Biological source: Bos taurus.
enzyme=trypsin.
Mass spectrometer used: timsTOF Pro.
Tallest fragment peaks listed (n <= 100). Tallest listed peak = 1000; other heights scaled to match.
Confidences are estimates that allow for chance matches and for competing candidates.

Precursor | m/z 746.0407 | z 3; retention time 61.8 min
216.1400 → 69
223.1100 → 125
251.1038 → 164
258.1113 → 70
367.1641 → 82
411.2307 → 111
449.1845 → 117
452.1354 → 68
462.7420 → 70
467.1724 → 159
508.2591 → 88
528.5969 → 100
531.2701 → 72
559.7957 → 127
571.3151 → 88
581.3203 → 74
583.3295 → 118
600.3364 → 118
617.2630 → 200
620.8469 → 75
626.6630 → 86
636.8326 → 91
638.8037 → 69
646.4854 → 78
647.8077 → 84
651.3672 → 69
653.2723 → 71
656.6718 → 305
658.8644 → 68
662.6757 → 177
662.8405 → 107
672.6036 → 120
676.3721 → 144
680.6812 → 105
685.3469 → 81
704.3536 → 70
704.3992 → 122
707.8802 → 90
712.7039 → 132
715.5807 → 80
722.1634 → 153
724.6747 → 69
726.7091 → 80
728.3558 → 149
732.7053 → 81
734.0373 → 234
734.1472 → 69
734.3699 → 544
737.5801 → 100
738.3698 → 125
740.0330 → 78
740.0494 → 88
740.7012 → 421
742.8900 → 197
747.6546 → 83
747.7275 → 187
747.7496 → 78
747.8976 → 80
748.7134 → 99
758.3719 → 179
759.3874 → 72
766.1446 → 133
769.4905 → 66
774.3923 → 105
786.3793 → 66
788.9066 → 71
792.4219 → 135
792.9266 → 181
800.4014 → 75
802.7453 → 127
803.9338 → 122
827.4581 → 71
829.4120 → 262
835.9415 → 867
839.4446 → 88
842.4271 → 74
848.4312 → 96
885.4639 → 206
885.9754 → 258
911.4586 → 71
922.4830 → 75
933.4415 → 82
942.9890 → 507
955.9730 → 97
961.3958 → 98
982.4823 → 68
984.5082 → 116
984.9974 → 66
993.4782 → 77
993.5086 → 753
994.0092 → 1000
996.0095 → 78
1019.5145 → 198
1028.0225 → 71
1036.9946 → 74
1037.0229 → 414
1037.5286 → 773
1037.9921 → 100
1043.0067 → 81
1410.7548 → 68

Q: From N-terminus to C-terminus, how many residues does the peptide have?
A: 20 residues long.

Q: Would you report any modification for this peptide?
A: Yes, namely oxidation on M17.

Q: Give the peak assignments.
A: 411.2307 y3 | 758.3719 y6 | 829.4120 y7 | 571.3151 y10^2 | 620.8469 y11^2 | 742.8900 y13^2 | 792.4219 y14^2 | 835.9415 y15^2 | 885.4639 y16^2 | 942.9890 y17^2 | 993.5086 y18^2 | 662.6757 y18^3 | 1037.0229 y19^2 | 251.1038 b2 | 467.1724 b4 | 653.2723 b6 | 647.8077 b12^2 | 704.3536 b13^2 | 462.7420 y8-H2O^2 | 676.3721 y12-H2O^2 | 734.3699 y13-NH3^2 | 803.9338 y15-CH4SO^2 | 984.5082 y18-H2O^2 | 984.9974 y18-NH3^2 | 1028.0225 y19-H2O^2 | 638.8037 b12-H2O^2 | 774.3923 b15-H2O^2 | 1036.9946 b19-NH3^2 | 223.1100 a2 | 740.0330 prec-H2O^3 | 792.9266 y14^2 M+1 | 994.0092 y18^2 M+1 | 1037.5286 y19^2 M+1

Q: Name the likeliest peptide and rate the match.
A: YSTDVSVDEVKALASLM(+15.99)TYK
Confidence in the match: confident, 99%